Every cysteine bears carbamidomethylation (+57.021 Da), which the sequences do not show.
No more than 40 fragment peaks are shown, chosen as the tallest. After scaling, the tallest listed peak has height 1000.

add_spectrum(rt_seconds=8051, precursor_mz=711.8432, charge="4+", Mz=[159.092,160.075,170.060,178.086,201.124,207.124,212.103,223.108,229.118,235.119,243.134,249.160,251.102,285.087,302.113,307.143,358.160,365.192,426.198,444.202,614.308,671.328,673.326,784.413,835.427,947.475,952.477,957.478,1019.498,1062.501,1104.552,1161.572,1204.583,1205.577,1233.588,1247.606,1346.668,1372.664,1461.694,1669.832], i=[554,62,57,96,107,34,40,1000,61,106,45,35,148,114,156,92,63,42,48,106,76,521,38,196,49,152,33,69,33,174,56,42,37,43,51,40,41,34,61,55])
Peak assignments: 307.143: y2 +CK, 444.202: y3 +H, 614.308: y5 +GL, 671.328: y6 +G, 784.413: y7 +I, 947.475: y8 +Y, 1062.501: y9 +D, 1161.572: y10 +V, 1372.664: y12 +PN, 1669.832: y15 +PIS, 835.427: y15 2+, 952.477: y17 2+ +PH, 1204.583: y21 2+, 251.102: b2 +SY, 223.108: a2, 201.124: IS internal, 207.124: PH-CO internal, 212.103: PN internal, 229.118: DL internal, 235.119: PH internal, 243.134: LE internal, 302.113: WD internal, 358.160: DLE internal, 365.192: GGLH internal, 426.198: PNVD internal, 159.092: imm. W
Possible peptides:
1) SYWDLEFPHPISPNVDYIGGLHCK (confidence 0.99)
Formula: C132H186N32O37S | Calculated mass: 2843.3377 Da | Cleavages seen: 13 of 23 | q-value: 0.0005

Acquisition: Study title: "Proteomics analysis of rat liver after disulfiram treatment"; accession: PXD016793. The sample is from Rattus norvegicus. Sample conditions: strain: Sprague-Dawley; material: liver; treatment: disulfiram; dose: 100 mg/kg body weight; medium: standard diet; time: 12 weeks. Proteins were digested with trypsin. MS instrument: Q Exactive | fragmentation: HCD.